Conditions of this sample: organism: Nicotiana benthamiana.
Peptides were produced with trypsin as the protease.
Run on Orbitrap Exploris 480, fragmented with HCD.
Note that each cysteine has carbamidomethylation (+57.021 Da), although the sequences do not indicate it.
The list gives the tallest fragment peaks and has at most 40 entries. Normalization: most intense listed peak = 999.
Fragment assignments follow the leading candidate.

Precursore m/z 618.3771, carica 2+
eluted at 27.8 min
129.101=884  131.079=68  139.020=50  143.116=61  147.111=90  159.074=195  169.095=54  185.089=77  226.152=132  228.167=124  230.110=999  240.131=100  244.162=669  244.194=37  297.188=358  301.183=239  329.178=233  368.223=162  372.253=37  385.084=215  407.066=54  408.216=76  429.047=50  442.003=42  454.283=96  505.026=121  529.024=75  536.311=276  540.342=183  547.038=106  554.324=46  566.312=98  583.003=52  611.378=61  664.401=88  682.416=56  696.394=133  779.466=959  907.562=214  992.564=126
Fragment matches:
147.11 → y1 +K
554.32 → y9++
129.10 → y1-H2O
536.31 → b9-H2O++
Peptide: KTRKPYTITK (confidence 20%) / KPAVSKVPSPPK isolated at M+1 (confidence 15%) / none of these (confidence 65%)
Different peptides fit this precursor.